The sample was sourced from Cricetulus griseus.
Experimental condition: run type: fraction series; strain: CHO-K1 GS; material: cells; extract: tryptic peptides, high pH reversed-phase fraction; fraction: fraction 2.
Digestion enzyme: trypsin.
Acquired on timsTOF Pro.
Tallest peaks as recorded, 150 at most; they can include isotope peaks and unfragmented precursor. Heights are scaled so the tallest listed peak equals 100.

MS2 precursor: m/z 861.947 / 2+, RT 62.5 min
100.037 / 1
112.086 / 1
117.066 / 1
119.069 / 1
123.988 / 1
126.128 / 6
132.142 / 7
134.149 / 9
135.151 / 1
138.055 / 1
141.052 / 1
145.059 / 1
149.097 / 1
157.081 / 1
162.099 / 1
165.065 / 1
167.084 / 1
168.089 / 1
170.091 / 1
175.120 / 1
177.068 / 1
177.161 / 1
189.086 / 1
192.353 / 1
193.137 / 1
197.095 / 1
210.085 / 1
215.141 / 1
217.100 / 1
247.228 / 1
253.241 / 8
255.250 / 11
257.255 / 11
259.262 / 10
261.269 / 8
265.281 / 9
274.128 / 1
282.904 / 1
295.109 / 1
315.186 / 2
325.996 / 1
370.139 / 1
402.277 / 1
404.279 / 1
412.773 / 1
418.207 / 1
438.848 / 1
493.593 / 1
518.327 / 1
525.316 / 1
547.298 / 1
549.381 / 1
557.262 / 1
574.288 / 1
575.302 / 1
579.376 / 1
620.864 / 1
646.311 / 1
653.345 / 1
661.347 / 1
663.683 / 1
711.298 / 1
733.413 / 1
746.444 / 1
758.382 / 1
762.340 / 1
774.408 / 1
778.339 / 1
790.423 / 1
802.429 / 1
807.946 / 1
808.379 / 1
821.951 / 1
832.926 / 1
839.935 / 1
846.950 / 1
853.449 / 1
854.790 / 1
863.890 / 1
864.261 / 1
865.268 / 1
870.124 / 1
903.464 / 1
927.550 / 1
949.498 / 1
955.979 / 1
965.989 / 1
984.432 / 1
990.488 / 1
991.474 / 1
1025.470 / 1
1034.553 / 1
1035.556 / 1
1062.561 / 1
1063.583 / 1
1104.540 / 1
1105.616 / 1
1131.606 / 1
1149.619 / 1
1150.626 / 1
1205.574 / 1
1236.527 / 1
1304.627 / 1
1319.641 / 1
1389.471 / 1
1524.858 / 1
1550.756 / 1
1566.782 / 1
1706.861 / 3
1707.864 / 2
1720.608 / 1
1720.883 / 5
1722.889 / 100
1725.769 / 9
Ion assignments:
175.120  y1 +R
574.288  y6
774.408  y8 +LS
903.464  y9 +E
990.488  y10 +S
1104.540  y11 +N
1205.574  y12 +T
1319.641  y13 +N
404.279  b1 +[TMTpro]-V
518.327  b2 +N
733.413  b4 +TN
949.498  b6 +SE
1062.561  b7 +L
1149.619  b8 +S
557.262  y6-NH3
802.429  b5-H2O
1131.606  b8-H2O
853.449  parent-NH3²⁺
1722.889  parent
112.086  immonium R-NH3
126.128  tag reporter
132.142  tag reporter
134.149  tag reporter
135.151  tag reporter
1150.626  b8 iso1
Peptide: [TMTpro]-VNTNSELSPSAGSR - 60% or anything else - 40%
Observed mass: 1721.879 Da